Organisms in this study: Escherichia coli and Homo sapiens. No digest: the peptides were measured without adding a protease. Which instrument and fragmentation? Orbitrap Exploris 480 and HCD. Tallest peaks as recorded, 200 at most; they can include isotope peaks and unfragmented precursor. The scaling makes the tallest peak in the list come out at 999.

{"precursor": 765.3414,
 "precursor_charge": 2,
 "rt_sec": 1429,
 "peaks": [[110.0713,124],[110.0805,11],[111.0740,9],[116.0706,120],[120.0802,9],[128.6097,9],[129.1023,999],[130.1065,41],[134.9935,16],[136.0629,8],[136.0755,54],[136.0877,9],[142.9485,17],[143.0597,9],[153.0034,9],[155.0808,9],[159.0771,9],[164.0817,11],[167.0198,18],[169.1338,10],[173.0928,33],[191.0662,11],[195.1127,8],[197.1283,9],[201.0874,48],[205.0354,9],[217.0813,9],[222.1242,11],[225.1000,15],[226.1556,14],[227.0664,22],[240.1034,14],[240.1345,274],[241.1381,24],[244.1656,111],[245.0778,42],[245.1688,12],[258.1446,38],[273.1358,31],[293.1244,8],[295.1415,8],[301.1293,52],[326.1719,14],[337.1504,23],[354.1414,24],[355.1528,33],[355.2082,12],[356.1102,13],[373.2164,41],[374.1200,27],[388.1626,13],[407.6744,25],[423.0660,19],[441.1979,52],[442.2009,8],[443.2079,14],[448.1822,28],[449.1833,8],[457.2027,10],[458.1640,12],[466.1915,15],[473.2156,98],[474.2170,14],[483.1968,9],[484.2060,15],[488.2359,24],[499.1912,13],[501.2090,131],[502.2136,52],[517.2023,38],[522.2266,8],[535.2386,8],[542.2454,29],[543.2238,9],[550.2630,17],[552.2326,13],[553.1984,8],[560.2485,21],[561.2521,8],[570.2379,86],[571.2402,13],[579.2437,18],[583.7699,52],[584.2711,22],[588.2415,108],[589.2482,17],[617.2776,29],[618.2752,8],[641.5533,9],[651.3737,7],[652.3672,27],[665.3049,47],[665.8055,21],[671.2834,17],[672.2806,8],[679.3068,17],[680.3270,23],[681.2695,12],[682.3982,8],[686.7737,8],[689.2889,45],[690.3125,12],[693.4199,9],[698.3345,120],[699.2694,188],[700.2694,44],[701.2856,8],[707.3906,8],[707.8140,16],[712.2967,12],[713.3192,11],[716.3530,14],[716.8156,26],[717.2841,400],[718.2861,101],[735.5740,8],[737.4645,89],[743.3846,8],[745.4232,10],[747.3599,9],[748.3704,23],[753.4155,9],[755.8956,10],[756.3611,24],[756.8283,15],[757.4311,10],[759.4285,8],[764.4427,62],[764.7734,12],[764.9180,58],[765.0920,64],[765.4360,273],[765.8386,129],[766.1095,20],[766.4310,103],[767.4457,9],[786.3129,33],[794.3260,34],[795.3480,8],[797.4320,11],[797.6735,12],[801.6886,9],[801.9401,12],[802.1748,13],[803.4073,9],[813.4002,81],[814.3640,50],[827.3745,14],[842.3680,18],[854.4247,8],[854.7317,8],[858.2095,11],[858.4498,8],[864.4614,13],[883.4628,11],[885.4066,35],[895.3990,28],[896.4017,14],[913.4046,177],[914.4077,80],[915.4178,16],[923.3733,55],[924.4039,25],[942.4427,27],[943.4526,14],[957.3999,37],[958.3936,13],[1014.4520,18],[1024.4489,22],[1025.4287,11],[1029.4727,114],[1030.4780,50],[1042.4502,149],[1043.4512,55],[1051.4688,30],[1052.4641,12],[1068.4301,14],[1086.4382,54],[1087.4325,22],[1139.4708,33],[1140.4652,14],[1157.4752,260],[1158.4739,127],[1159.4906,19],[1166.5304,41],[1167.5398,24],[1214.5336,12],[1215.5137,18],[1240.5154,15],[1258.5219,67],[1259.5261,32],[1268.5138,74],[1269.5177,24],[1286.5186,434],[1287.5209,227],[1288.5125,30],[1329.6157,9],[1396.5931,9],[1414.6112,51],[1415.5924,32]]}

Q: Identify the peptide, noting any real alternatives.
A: AEYHSEPVEDEKP (prob. 99%)

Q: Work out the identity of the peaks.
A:
- 110.0713: imm H
- 111.0740: imm H 13C
- 116.0706: y1
- 136.0755: imm Y
- 169.1338: int. PV-CO
- 173.0928: a2
- 197.1283: int. PV
- 201.0874: b2
- 217.0813: int. SE
- 225.1000: int. HS
- 226.1556: y2-H2O
- 227.0664: int. ED-H2O
- 240.1345: int. EK-H2O
- 241.1381: int. EK-H2O 13C
- 244.1656: y2
- 245.0778: int. ED
- 245.1688: y2 13C
- 258.1446: int. EK
- 273.1358: int. YH-CO
- 301.1293: int. YH
- 326.1719: int. EPV
- 354.1414: int. HSE
- 356.1102: int. EDE-H2O
- 374.1200: int. EDE
- 388.1626: int. YHS
- 407.6744: b7 2+
- 441.1979: int. PVED
- 442.2009: int. PVED 13C
- 457.2027: b8 2+
- 473.2156: a4
- 474.2170: a4 13C
- 483.1968: b4-H2O
- 488.2359: y4
- 501.2090: b4
- 502.2136: int. EDEK
- 517.2023: int. EYHS
- 560.2485: a5
- 561.2521: a5 13C
- 570.2379: int. PVEDE
- 571.2402: int. PVEDE 13C
- 579.2437: b10 2+
- 583.7699: y10 2+
- 584.2711: y10 2+ 13C
- 588.2415: b5
- 589.2482: b5 13C
- 617.2776: y5
- 618.2752: y5 13C
- 665.3049: y11 2+
- 665.8055: y11 2+ 13C
- 689.2889: a6
- 698.3345: y6-H2O
- 699.2694: b6-H2O
- 700.2694: b6-H2O 13C
- 707.8140: b12 2+
- 716.3530: y6
- 717.2841: b6
- 718.2861: b6 13C
- 756.8283: precursor-NH3 2+
- 813.4002: y7
- 885.4066: a8
- 895.3990: b8-H2O
- 896.4017: b8-H2O 13C
- 913.4046: b8
- 914.4077: b8 13C
- 915.4178: b8 13C2
- 942.4427: y8
- 943.4526: y8 13C
- 1014.4520: a9
- 1029.4727: y9
- 1030.4780: y9 13C
- 1042.4502: b9
- 1043.4512: b9 13C
- 1139.4708: b10-H2O
- 1140.4652: b10-H2O 13C
- 1157.4752: b10
- 1158.4739: b10 13C
- 1166.5304: y10
- 1167.5398: y10 13C
- 1258.5219: a11
- 1259.5261: a11 13C
- 1268.5138: b11-H2O
- 1269.5177: b11-H2O 13C
- 1286.5186: b11
- 1287.5209: b11 13C
- 1396.5931: b12-H2O
- 1414.6112: b12

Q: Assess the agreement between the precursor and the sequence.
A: Error in ppm: +0.1 (calculated m/z 765.3414).

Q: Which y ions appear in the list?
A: y1, y2, y4, y5, y6, y7, y8, y9, y10 and y11.

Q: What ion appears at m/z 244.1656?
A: m/z: 244.1656 | Ion: y2 | Description: the last 2 residues (KP), charge 1+